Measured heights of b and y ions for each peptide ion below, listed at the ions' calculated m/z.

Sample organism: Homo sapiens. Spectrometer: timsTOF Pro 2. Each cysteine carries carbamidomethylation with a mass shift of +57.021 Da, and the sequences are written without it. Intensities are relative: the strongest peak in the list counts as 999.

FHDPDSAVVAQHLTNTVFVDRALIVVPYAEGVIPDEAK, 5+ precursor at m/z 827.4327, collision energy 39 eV
559.272;999 y5
644.825;948 y12++
435.193;922 b8++
652.805;878 b12++
867.416;776 b16++
709.347;751 b13++
957.489;732 y9
285.135;700 b2
400.162;675 b3
1028.526;675 y10
672.356;643 y6
694.359;636 y13++
1039.484;623 b10
828.446;598 y8
520.246;566 b10++
771.425;560 y7
1423.253;522 b26++
856.977;509 y16++
596.298;484 y11++
1483.803;465 y27++
1151.128;445 y21++
1167.543;445 b11
1373.719;420 b25++
1191.589;375 y11
347.193;312 y3
699.273;305 b6
968.447;235 b9
1288.642;191 y12

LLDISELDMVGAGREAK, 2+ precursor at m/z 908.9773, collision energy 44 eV
688.374;999 y7
787.442;890 y8
542.318;823 b5
671.361;722 b6
1362.668;655 y13
631.352;588 y6
899.472;588 b8
1146.594;588 y11
455.286;554 b4
1033.510;495 y10
918.483;445 y9
1275.636;395 y12
784.445;361 b7

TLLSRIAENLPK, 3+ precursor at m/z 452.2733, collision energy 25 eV
570.840;999 y10++
784.456;701 y7
514.298;552 y9++
571.356;490 b5
627.382;461 y11++
244.166;345 y2
357.250;334 y3
671.372;309 y6
940.557;138 y8

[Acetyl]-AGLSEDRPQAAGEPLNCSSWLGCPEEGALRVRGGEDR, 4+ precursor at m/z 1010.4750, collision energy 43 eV
472.755;999 y8++
1491.653;650 b28++
593.326;481 y11++
1427.624;458 b26++
529.297;387 y9++
944.502;300 y8
657.847;199 y12++
1486.691;192 y27++
1057.586;90 y9

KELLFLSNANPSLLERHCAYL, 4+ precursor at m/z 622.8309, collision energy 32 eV
631.381;999 b5
484.313;727 b4
679.848;534 y11++
772.388;408 y13++
744.465;330 b6
631.322;295 y10++
531.263;276 y8++
829.409;260 y14++
872.925;224 y15++
508.792;214 b9++
371.229;211 b3
948.436;205 y7
736.869;184 y12++
929.467;183 y16++
1059.544;181 y18++
295.165;173 y2
474.721;162 y7++
945.540;145 b8
614.340;136 b11++
372.736;127 b6++
1016.578;123 b9
587.805;121 y9++
831.497;116 b7
663.292;105 y5
473.274;104 b8++
1261.636;102 y10
835.462;101 b15++
526.233;99 y4
1003.002;99 y17++
1358.688;94 y11
1472.731;92 y12
1174.604;91 y9
819.393;86 y6
1130.620;86 b10
416.252;72 b7++
1061.520;64 y8
657.856;56 b12++

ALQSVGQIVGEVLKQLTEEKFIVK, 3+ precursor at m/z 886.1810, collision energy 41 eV
313.187;999 b3
987.088;794 y17++
1172.678;775 y21++
1051.117;762 y18++
400.219;723 b4
1129.162;647 y20++
1079.628;634 y19++
684.367;628 b7
499.287;577 b5
506.334;577 y4
881.011;570 y15++
930.546;532 y16++
947.536;532 b18++
832.491;525 b16++
852.501;525 y14++
797.452;314 b8
896.520;224 b9
1236.707;211 y22++